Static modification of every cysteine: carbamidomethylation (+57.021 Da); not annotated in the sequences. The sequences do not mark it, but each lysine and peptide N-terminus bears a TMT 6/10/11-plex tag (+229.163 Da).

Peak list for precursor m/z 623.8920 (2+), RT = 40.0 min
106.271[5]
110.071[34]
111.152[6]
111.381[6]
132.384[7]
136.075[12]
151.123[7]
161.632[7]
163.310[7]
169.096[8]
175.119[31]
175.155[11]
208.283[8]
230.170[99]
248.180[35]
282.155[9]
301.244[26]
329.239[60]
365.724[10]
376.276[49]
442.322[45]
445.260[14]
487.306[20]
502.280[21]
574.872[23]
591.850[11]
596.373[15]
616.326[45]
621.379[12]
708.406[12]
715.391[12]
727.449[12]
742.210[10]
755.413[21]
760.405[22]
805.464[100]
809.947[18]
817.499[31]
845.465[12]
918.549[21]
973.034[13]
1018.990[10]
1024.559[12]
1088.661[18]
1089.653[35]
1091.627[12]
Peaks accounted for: 376.276 y1+ +K, 621.379 y4+ +TGS, 708.406 y5+ +S, 805.464 y6+ +P, 918.549 y7+ +I, 329.239 b1+ +V, 442.322 b2+ +I, 727.449 b5+ +PST, 301.244 a1+, 230.170 tag ion
Proposed peptides:
1. VIPSTGSK - near certain
PTMs: only the fixed ones
Error: -0.3 ppm
Bond coverage: 6 of 7
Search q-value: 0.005
Source protein: Microtubule actin crosslinking factor 1 (MACF1, A0ABI8AGN4)
Neutral mass: 1245.769 Da
Order taken from the database: G6-S7

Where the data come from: The sample originates from Felis catus. Conditions of this sample: material: kidney cortex. Digestion was done with trypsin. MS/MS acquired on Orbitrap Fusion Lumos.